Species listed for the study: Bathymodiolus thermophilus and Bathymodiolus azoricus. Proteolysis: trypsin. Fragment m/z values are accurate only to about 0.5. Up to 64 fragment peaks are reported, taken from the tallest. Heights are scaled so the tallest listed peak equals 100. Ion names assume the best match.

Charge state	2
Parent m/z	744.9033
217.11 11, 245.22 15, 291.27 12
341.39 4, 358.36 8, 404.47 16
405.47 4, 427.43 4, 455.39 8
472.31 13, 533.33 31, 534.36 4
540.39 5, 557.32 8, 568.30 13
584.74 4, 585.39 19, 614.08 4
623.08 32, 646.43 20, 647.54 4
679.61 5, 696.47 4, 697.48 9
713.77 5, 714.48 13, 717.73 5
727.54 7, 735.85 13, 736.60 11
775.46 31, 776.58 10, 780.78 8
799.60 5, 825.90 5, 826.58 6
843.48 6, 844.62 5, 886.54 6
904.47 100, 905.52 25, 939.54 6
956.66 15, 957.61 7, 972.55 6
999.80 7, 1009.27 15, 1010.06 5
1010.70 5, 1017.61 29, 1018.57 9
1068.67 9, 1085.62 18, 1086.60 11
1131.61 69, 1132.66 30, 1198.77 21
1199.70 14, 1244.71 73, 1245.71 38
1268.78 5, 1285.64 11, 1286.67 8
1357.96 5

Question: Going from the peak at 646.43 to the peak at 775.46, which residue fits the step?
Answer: They sit 129.03 apart, and that matches glutamate (E) (residue mass 129.04).

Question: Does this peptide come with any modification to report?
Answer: No, none to report.

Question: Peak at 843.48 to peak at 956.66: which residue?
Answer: gap=113.18; residue=leucine or isoleucine (L/I); residue mass=113.08

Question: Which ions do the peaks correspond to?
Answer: y8 = 904.47 | y11 = 1244.71 | y10 = 1131.61 | y11 iso1 = 1245.71 | y11++ = 623.08 | y7 = 775.46 | y5 = 533.33 | y10 iso1 = 1132.66 | y9 = 1017.61 | y8 iso1 = 905.52 | b10 = 1198.77 | y6 = 646.43 | b5 = 585.39 | b9 = 1085.62 | y4 = 404.47 | b2 = 245.22 | b8 = 956.66 | b10 iso1 = 1199.70 | b6 = 714.48 | precursor-H2O++ = 735.85 | b4 = 472.31 | b5-NH3 = 568.30 | y3 = 291.27 | a2 = 217.11 | b9 iso1 = 1086.60 | b11 = 1285.64 | y7 iso1 = 776.58 | b6-NH3 = 697.48 | b9-NH3 = 1068.67 | y9 iso1 = 1018.57 | b4-NH3 = 455.39 | a5 or y10-H2O++ = 557.32 | b3 = 358.36 | b11 iso1 = 1286.67 | b8 iso1 = 957.61 | y8-H2O = 886.54 | b7-NH3 = 826.58 | b8-NH3 = 939.54 | b7 = 843.48 | y12++ = 679.61 | b11-NH3 = 1268.78 | y6 iso1 = 647.54 | y5 iso1 = 534.36 | y4 iso1 = 405.47 | b6-H2O = 696.47

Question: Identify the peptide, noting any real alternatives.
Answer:
- MIINLEELELSGK (0.99)